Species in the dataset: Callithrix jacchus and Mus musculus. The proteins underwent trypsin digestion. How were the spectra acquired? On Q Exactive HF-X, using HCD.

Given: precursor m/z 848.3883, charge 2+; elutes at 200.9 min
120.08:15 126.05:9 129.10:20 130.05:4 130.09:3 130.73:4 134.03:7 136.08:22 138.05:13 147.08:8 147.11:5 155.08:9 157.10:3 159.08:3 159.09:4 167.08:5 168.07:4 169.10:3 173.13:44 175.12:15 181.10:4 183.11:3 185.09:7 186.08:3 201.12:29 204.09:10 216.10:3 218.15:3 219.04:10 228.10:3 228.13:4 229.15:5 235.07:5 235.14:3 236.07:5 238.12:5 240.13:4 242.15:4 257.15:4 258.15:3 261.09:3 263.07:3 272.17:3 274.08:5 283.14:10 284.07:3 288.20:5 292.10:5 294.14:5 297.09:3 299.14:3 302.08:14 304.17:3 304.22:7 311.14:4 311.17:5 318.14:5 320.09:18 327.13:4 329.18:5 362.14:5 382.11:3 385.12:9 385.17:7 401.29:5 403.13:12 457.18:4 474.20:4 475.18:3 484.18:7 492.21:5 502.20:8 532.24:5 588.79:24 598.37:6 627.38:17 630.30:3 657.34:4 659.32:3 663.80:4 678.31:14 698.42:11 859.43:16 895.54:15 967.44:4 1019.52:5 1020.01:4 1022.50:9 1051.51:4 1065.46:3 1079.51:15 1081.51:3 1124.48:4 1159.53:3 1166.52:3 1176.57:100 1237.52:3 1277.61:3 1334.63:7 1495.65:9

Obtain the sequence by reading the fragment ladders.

The 2+ precursor ion, m/z 848.3883, has neutral mass 1694.762 Da.

The y-ion series, read from the C-terminus, with a start of 19.018 (water plus a proton):
y1 175.12: +156.10 = R
y2 288.20: +113.08 = L/I
y3 401.29: +113.09 = L/I
y5 627.38: +226.09 = a gap that fits E + P (order open)
y6 698.42: +71.04 = A
y7 859.43: +161.01 = C(+58.01)
y8 1022.50: +163.07 = Y
y9 1079.51: +57.01 = G
y10 1176.57: +97.06 = P
y11 1277.61: +101.04 = T
y12 1334.63: +57.02 = G
y13 1495.65: +161.02 = C(+58.01)
How far from the last y ion to MH+? 200.12 = a gap that fits L/I + S, or T + V (order open)

We read the b series from the N-terminus, starting from a proton (1.007):
b2 201.12: +200.11 = a gap that fits L/I + S, or T + V (order open)
b3 362.14: +161.02 = C(+58.01)

Reading, N- to C-terminus: (200.11 Da)C[Carboxymethyl]GTPGYC[Carboxymethyl]A(226.09 Da)LLR (unresolved stretches are given as masses). L = Leu or Ile.

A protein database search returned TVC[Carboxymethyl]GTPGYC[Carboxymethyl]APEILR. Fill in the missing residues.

200.11 Da is TV, whose residues add up to 200.116.
226.09 Da is PE, whose residues add up to 226.095.
Calculated mass 1694.764 Da; observed 1694.762 Da.

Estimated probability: 0.99
Annotation: immonium Y (136.08), int(PG) (155.08), int(GT) (159.08), int(AP) (169.10), a2+ (173.13), y1+ (175.12), b2-H2O+ (183.11), b2+ (201.12), int(C[Carboxymethyl]G) (219.04), int(VC[Carboxymethyl]) (261.09), y2+ (288.20), int(C[Carboxymethyl]GT-H2O) (302.08), int(PGY) (318.14), int(C[Carboxymethyl]GT) (320.09), b3+ (362.14), int(GYC[Carboxymethyl]) (382.11), y3+ (401.29), b5-H2O+ (502.20), y10++ (588.79), y5+ (627.38), y11-H2O++ (630.30), y12-NH3++ (659.32), y6+ (698.42), y7+ (859.43), y8+ (1022.50), y9+ (1079.51), y10-NH3+ (1159.53), y10+ (1176.57), y11+ (1277.61), y12+ (1334.63), y13+ (1495.65)